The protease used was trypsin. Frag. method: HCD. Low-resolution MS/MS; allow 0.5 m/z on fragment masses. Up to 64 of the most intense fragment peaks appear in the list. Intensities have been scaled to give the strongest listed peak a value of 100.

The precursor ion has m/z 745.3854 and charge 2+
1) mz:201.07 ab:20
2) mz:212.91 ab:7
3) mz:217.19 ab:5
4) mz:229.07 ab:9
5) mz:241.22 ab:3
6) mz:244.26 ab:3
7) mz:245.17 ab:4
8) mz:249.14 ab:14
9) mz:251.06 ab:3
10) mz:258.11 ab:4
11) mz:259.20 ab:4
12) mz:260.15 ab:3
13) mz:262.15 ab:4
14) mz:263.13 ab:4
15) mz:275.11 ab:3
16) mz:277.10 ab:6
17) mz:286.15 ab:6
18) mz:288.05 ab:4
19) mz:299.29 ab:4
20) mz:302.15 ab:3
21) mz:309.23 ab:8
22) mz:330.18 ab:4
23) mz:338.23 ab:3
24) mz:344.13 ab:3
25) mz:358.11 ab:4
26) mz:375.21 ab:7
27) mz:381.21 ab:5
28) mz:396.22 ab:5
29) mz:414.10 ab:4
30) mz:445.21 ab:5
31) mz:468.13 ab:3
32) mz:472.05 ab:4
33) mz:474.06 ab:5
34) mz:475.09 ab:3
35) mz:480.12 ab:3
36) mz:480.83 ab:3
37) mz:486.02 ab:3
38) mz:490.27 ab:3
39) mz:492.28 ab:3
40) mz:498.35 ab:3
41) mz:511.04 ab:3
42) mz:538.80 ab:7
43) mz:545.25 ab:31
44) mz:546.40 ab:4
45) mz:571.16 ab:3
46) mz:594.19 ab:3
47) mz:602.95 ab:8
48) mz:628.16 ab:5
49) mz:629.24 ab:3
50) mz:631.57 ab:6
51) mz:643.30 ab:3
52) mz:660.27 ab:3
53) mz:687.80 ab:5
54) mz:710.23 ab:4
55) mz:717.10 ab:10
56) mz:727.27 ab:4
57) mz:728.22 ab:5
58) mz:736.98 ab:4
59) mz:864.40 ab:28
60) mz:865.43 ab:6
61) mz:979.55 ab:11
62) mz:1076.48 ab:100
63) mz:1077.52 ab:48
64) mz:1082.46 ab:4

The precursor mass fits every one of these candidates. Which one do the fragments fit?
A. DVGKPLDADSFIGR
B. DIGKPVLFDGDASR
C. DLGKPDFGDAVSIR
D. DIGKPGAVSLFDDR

Option C. Matched ions (b and y): 2 for A, 12 for B, 18 for C and 11 for D.

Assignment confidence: 99%
Fragment ions: y3 375.21 | y5 545.25 | y6 660.27 | y8 864.40 | y9 979.55 | y10 1076.48 | y11^2+ 602.95 | y13^2+ 687.80 | b2 229.07 | b3 286.15 | b4 414.10 | y6-17 643.30 | b4-18 396.22 | a2 201.07 | a3 258.11 | y5 M+1 546.40 | y8 M+1 865.43 | y10 M+1 1077.52